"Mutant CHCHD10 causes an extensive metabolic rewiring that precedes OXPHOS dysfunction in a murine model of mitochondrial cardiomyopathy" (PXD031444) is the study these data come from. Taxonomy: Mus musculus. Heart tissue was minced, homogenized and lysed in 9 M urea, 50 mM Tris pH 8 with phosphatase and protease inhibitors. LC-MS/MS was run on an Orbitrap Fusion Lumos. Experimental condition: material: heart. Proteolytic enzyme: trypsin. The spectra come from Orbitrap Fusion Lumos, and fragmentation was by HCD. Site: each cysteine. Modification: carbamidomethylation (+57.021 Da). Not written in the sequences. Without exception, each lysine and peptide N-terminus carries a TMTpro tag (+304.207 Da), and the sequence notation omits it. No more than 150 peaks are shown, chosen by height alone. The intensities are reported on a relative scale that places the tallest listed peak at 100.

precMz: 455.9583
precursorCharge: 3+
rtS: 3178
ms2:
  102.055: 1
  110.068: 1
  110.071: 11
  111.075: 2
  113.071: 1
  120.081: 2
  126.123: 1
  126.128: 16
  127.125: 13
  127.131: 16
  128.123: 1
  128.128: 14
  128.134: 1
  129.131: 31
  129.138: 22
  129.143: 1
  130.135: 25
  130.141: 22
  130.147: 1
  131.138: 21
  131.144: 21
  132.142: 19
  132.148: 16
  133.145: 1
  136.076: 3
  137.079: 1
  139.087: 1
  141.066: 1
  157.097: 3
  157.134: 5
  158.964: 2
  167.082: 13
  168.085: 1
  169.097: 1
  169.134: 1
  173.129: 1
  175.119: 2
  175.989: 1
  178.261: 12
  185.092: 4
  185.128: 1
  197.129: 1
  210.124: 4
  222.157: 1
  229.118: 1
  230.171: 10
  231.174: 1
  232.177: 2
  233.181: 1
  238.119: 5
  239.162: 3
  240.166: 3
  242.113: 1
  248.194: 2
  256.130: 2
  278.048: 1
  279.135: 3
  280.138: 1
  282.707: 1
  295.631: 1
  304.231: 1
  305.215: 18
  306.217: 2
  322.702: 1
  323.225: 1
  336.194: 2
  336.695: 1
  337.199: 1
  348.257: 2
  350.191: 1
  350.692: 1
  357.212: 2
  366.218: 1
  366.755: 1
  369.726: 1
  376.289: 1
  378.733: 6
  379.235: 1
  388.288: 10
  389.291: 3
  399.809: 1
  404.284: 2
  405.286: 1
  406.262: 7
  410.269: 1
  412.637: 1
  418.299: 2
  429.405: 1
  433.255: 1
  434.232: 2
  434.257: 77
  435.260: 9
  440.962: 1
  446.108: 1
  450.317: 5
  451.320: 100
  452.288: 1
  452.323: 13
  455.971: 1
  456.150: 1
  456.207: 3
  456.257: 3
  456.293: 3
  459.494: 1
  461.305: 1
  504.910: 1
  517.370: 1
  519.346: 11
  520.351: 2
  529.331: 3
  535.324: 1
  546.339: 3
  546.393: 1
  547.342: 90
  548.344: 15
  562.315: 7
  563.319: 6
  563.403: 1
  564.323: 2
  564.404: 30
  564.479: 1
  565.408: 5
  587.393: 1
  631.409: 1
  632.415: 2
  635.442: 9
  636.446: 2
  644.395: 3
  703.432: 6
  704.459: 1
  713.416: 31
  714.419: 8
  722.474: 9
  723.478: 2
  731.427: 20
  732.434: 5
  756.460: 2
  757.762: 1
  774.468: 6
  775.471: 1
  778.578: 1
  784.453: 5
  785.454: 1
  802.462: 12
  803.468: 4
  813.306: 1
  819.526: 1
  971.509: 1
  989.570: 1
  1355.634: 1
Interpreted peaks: 451.320 y1+ +K, 564.404 y2+ +L, 282.707 y2++, 635.442 y3+ +A, 722.474 y4+ +S, 819.526 y5+ +P, 410.269 y5++, 434.257 b1+ +E, 547.342 b2+ +L, 644.395 b3+ +P, 731.427 b4+ +S, 802.462 b5+ +A, 546.393 y2-H2O+, 704.459 y4-H2O+, 529.331 b2-H2O+, 713.416 b4-H2O+, 784.453 b5-H2O+, 406.262 a1+, 519.346 a2+, 703.432 a4+, 774.468 a5+, 157.097 int. PS-CO, 157.134 int. AL-CO, 167.082 int. PS-H2O, 185.092 int. PS, 185.128 int. AL, 238.119 int. PSA-H2O, 256.130 int. PSA, 102.055 E immonium, 305.215 whole tag, 126.123 tag reporter, 126.128 tag reporter, 127.125 tag reporter, 127.131 tag reporter, 128.123 tag reporter, 128.128 tag reporter, 128.134 tag reporter, 129.131 tag reporter, 129.138 tag reporter, 129.143 tag reporter, 130.135 tag reporter, 130.141 tag reporter, 130.147 tag reporter, 131.138 tag reporter, 131.144 tag reporter, 132.142 tag reporter, 132.148 tag reporter, 133.145 tag reporter, 168.085 int. PS-H2O isotope, 306.217 whole tag isotope, 435.260 b1+ isotope, 452.323 y1+ isotope, 520.351 a2+ isotope, 548.344 b2+ isotope, 565.408 y2+ isotope, 636.446 y3+ isotope, 714.419 b4-H2O+ isotope, 723.478 y4+ isotope, 732.434 b4+ isotope, 775.471 a5+ isotope, 785.454 b5-H2O+ isotope, 803.468 b5+ isotope
Proposed sequence: ELPSALK (fairly confident)
Molecular formula: C50[13C]14H110N10[15N]4O17; Monoisotopic mass: 1364.8524 Da; Mass error: +0.5 ppm; Backbone bonds with an ion: 6 of 6; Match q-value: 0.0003